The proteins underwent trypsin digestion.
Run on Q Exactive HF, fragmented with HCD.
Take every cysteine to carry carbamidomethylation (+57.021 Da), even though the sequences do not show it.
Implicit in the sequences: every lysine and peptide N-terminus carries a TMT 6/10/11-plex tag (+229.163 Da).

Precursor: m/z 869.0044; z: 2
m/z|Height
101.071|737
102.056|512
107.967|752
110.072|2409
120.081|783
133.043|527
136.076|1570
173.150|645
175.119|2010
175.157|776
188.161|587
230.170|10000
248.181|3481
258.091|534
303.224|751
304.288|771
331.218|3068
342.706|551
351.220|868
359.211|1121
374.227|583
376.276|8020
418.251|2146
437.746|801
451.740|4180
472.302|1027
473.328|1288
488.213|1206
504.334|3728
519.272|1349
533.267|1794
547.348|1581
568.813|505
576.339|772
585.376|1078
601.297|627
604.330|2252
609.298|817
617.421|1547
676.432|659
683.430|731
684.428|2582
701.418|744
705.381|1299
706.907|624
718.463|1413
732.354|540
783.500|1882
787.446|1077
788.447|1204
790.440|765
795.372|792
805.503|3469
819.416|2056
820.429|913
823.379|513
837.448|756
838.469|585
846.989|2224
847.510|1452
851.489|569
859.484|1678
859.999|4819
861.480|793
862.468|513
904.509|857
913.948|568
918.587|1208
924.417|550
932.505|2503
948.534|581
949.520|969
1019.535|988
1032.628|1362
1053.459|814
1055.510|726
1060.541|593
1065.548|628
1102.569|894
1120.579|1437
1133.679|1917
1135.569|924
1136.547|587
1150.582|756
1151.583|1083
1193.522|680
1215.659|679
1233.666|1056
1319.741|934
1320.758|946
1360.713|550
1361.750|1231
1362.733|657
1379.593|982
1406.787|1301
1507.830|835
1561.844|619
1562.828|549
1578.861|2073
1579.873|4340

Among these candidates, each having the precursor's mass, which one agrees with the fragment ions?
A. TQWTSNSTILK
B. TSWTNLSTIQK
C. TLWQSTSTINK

B = TSWTNLSTIQK. The counts of b and y ions that match are 5 for A, 20 for B and 4 for C.

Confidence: high
Fragment annotation: 376.276 [y1 +K], 504.334 [y2 +Q], 617.421 [y3 +I], 718.463 [y4 +T], 805.503 [y5 +S], 918.587 [y6 +L], 1032.628 [y7 +N], 1133.679 [y8 +T], 1319.741 [y9 +W], 1406.787 [y10 +S], 331.218 [b1 +T], 418.251 [b2 +S], 604.330 [b3 +W], 705.381 [b4 +T], 819.416 [b5 +N], 932.505 [b6 +L], 1019.535 [b7 +S], 1120.579 [b8 +T], 1233.666 [b9 +I], 1361.750 [b10 +Q], 1102.569 [b8-H2O], 1215.659 [b9-H2O], 303.224 [a1], 576.339 [a3], 904.509 [a6], 859.999 [parent-H2O 2+], 101.071 [imm. Q], 230.170 [whole tag]